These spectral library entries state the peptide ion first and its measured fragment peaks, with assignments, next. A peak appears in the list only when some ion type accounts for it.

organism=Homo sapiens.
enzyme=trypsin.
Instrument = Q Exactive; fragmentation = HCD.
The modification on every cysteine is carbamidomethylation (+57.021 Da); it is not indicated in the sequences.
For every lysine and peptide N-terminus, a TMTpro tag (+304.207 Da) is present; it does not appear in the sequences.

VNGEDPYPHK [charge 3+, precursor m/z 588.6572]
<110.071, 142> "immonium H"
<136.075, 100> "immonium Y"
<207.123, 205> "PH-CO internal"
<233.128, 306> "PY-CO internal"
<235.119, 360> "PH internal"
<261.123, 102> "PY internal"
<284.087, 39> "GED-H2O internal"
<294.693, 41> "y2++"
<302.099, 43> "GED internal"
<305.213, 141> "cleaved tag"
<343.219, 41> "y3++"
<404.282, 248> "b1+"
<451.319, 632> "y1+"
<473.276, 64> "y5++"
<518.325, 118> "b2+"
<676.393, 51> "a4+"
<685.430, 468> "y3+"
<704.387, 75> "b4+"
<819.414, 1000> "b5+"
<945.543, 86> "y5+"
<1051.532, 63> "a7+"
<1079.530, 128> "b7+"
Confidence in the match: almost certain

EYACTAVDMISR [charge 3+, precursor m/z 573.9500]
<102.055, 319> "immonium E"
<104.053, 136> "immonium M"
<136.075, 892> "immonium Y"
<145.097, 153> "TA-CO internal"
<173.092, 111> "TA internal"
<175.119, 315> "y1+"
<215.102, 93> "VD internal"
<245.124, 139> "y2-NH3+"
<262.151, 255> "y2+"
<305.214, 320> "cleaved tag"
<358.207, 82> "y3-NH3+"
<375.234, 222> "y3+"
<434.256, 580> "b1+"
<506.274, 595> "y4+"
<569.326, 88> "a2+"
<597.319, 979> "b2+"
<621.301, 1000> "y5+"
<640.361, 99> "a3+"
<668.356, 874> "b3+"
<720.369, 671> "y6+"
<791.407, 361> "y7+"
<828.387, 128> "b4+"
<892.455, 278> "y8+"
<1000.471, 77> "b6+"
Confidence in the match: almost certain